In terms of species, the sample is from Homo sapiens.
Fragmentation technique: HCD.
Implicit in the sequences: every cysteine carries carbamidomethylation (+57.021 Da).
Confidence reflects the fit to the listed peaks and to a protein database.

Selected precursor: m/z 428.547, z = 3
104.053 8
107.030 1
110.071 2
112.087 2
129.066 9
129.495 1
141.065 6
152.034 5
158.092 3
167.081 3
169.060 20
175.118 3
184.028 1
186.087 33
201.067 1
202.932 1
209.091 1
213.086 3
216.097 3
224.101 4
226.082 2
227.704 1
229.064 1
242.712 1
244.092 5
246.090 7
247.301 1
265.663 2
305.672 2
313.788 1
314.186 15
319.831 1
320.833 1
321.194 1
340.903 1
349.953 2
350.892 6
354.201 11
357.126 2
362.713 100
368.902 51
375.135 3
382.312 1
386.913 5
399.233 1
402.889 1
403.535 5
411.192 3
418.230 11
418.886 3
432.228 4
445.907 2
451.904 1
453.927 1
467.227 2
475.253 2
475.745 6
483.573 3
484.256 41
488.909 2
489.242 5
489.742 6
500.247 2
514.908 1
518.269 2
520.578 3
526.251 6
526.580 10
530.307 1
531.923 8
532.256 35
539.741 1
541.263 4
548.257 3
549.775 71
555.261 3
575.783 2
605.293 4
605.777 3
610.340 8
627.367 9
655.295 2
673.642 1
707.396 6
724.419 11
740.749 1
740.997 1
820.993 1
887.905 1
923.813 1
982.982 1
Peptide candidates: {"GQMNEPPGARAR": 0.99}
Modifications: none; Molecular formula: C51H86N20O17S; Explained intensity: 63%; Backbone bonds with an ion: 6 of 11; From protein: ATP synthase F(1) complex subunit beta, mitochondrial (ATP5F1B, P06576); Residues: 270-281; Precursor neutral mass: 1282.619 Da
Peaks accounted for: imm M 104.053, imm R-NH3 112.087, int. GA 129.066, a2 158.092, b2-NH3 169.060, y1 175.118, b2 186.087, int. NE-CO 216.097, int. NE-H2O 226.082, int. NE 244.092, int. MN 246.090, y5²⁺ 265.663, y6-NH3²⁺ 305.672, y6²⁺ 314.186, y7-NH3²⁺ 354.201, y7²⁺ 362.713, int. MNE 375.135, y8-H2O²⁺ 418.230, y9-H2O²⁺ 475.253, y9-NH3²⁺ 475.745, y9²⁺ 484.256, y10-NH3²⁺ 541.263, y10²⁺ 549.775, b11²⁺ 555.261, y11-NH3²⁺ 605.293, y6-NH3 610.340, y6 627.367, y7-NH3 707.396, y7 724.419